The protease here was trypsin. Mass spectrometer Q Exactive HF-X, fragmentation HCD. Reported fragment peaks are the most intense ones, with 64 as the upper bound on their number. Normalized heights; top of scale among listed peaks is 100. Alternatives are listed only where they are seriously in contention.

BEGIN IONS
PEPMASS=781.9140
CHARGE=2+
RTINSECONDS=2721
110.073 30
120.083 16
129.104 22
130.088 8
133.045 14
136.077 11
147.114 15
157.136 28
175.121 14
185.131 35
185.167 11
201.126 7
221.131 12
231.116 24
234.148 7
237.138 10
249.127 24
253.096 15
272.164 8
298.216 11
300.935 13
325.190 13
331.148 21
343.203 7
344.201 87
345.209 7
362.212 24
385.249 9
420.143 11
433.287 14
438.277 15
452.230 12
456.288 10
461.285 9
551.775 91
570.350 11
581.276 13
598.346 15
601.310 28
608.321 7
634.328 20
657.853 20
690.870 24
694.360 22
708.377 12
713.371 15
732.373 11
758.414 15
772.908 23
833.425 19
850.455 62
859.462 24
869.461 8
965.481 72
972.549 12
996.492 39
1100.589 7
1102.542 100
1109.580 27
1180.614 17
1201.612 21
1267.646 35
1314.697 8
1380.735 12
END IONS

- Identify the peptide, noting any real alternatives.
  * FTLVHN[+0.9840]GVIENYR (firm)

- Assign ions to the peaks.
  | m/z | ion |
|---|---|
| 175.121 | y1 |
| 452.230 | y3 |
| 581.276 | y4 |
| 694.360 | y5 |
| 850.455 | y7 |
| 965.481 | y8 |
| 1102.542 | y9 |
| 551.775 | y9++ |
| 1201.612 | y10 |
| 601.310 | y10++ |
| 1314.697 | y11 |
| 657.853 | y11++ |
| 708.377 | y12++ |
| 249.127 | b2 |
| 362.212 | b3 |
| 461.285 | b4 |
| 598.346 | b5 |
| 713.371 | b6 |
| 869.461 | b8 |
| 833.425 | y7-NH3 |
| 231.116 | b2-H2O |
| 344.201 | b3-H2O |
| 221.131 | a2 |
| 433.287 | a4 |
| 570.350 | a5 |
| 772.908 | prec-H2O++ |
| 237.138 | int VH |
| 253.096 | int HN[+0.9840] |
| 110.073 | immonium H |
| 120.083 | immonium F |
| 136.077 | immonium Y |

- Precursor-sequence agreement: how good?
  Error in ppm: +15.7 (calculated m/z 781.9017).

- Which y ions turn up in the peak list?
  y1, y3, y4, y5, y7, y8, y9, y10, y11 and y12.

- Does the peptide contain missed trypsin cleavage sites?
  Count: 0.